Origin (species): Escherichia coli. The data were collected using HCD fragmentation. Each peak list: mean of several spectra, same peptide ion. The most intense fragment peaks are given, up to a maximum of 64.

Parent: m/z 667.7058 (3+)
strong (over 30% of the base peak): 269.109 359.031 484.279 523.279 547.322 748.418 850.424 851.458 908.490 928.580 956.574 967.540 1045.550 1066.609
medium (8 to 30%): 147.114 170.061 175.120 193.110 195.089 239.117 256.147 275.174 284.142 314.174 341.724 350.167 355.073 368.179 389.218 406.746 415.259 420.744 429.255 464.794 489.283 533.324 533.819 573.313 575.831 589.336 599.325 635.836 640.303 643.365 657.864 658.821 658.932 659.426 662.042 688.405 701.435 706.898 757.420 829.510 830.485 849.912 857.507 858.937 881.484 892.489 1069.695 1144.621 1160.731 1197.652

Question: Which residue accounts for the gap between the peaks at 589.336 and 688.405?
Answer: gap=99.069; residue=valine (V); residue mass=99.068

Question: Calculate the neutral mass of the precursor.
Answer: It is 2000.096 Da, since (m/z − 1.00728) × 3 gives that value.

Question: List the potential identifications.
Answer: RKPTNLFVHGYVTVNGAK (99%)

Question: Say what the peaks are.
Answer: 147.11 (y1) | 195.09 (int. HG) | 275.17 (y3) | 389.22 (y4) | 420.74 (b7-17^2+) | 429.26 (b7^2+) | 523.28 (y10^2+) | 547.32 (b9^2+) | 573.31 (int. PTNLF) | 575.83 (b10^2+) | 589.34 (y6) | 662.04 (parent-17^3+) | 688.41 (y7) | 706.90 (b12^2+) | 748.42 (b13-18^2+) | 757.42 (b13^2+) | 829.51 (a7) | 857.51 (b7) | 892.49 (b16^2+) | 908.49 (y9) | 928.58 (a8) | 956.57 (b8) | 1045.55 (y10) | 1144.62 (y11)

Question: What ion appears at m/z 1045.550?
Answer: For m/z 1045.550, the assignment is y10: the last 10 residues (HGYVTVNGAK), charge 1+.

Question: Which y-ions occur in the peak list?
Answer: y1, y3, y4, y6, y7, y9, y10 and y11.

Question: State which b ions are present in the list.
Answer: b7, b8, b9, b10, b12, b13 and b16.